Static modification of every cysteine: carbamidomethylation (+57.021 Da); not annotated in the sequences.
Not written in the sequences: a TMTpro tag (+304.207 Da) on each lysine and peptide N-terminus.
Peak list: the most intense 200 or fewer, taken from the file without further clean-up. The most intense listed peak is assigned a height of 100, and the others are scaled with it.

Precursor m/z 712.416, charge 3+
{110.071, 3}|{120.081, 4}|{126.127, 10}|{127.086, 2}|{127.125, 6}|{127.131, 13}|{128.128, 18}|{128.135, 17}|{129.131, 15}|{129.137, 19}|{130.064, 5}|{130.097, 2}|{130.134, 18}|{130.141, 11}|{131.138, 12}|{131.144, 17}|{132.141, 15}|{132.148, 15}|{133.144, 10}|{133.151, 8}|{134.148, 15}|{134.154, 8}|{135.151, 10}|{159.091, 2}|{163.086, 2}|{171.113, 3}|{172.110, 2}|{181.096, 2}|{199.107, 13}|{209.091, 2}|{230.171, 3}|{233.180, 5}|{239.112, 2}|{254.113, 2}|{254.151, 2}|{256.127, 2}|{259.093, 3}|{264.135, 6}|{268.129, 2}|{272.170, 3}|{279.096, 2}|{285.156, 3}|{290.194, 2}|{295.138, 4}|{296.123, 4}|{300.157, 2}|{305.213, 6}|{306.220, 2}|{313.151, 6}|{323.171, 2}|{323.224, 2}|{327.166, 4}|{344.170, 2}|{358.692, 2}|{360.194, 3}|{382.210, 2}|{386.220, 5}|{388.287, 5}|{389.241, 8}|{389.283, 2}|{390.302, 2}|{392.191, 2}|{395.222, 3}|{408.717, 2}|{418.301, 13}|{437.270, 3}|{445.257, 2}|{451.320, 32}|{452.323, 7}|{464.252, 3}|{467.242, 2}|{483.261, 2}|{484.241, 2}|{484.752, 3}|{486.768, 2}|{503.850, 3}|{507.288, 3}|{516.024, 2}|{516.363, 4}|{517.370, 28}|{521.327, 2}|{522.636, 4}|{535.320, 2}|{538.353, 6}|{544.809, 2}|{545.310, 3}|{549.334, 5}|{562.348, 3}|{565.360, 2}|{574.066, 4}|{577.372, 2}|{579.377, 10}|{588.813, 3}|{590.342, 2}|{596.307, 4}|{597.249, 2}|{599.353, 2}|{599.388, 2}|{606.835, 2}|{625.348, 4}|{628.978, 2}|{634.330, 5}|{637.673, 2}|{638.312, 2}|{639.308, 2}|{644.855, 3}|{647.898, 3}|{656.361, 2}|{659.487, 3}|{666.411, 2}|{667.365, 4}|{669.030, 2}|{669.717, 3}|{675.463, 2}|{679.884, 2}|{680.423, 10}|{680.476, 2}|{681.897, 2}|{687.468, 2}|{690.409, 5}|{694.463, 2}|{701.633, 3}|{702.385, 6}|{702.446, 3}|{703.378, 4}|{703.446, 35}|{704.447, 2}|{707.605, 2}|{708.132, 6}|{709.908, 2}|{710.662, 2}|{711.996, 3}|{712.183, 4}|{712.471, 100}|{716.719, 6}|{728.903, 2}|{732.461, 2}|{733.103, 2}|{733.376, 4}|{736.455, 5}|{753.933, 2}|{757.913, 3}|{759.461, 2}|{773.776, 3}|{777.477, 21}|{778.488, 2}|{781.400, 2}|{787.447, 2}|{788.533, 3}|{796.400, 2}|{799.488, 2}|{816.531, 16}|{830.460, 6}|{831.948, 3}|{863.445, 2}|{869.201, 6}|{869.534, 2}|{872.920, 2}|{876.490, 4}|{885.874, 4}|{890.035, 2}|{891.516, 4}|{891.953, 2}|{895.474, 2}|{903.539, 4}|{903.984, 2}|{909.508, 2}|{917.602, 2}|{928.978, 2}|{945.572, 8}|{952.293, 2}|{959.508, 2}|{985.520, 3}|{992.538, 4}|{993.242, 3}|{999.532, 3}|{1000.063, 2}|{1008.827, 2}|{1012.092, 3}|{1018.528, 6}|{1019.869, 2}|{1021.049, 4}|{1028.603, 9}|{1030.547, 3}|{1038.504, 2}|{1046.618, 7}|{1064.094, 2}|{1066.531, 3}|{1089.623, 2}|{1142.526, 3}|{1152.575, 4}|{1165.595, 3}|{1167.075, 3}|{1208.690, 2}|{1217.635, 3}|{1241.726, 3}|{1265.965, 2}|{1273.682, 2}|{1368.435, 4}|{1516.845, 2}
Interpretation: LVWIETPTNPTQK 0.99
PTMs: only the fixed ones | Calculated mass: 2134.2283 Da | Matched intensity: 50% | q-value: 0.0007 | Order not shown by the fragments: P7-T8
Fragment assignments: 451.320 y1 | 579.377 y2 | 290.194 y2^2+ | 680.423 y3 | 777.477 y4 | 389.241 y4^2+ | 891.516 y5 | 1089.623 y7 | 545.310 y7^2+ | 418.301 b1 | 517.370 b2 | 703.446 b3 | 816.531 b4 | 945.572 b5 | 1046.618 b6 | 562.348 y2-17 | 759.461 y4-18 | 1028.603 b6-18 | 390.302 a1 | 788.533 a4 | 171.113 internal TP-28 | 181.096 internal TP-18 | 199.107 internal TP | 295.138 internal PTN-18 | 300.157 internal TPT | 313.151 internal PTN | 327.166 internal PTQ | 639.308 internal PTNPTQ | 159.091 W immonium | 305.213 whole tag | 126.127 tag reporter | 127.125 tag reporter | 127.131 tag reporter | 128.128 tag reporter | 128.135 tag reporter | 129.131 tag reporter | 129.137 tag reporter | 130.134 tag reporter | 130.141 tag reporter | 131.138 tag reporter | 131.144 tag reporter | 132.141 tag reporter | 132.148 tag reporter | 133.144 tag reporter | 133.151 tag reporter | 134.148 tag reporter | 134.154 tag reporter | 135.151 tag reporter | 452.323 y1 iso1 | 704.447 b3 iso1

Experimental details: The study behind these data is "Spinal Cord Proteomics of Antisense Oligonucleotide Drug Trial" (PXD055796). The specimen is from Homo sapiens. Sample conditions: run type: fraction series; material: spinal cord tissue; extract: high-pH reversed-phase peptide fraction; fraction: 23. Proteolysis: trypsin. Recorded with HCD fragmentation (instrument: Orbitrap Astral).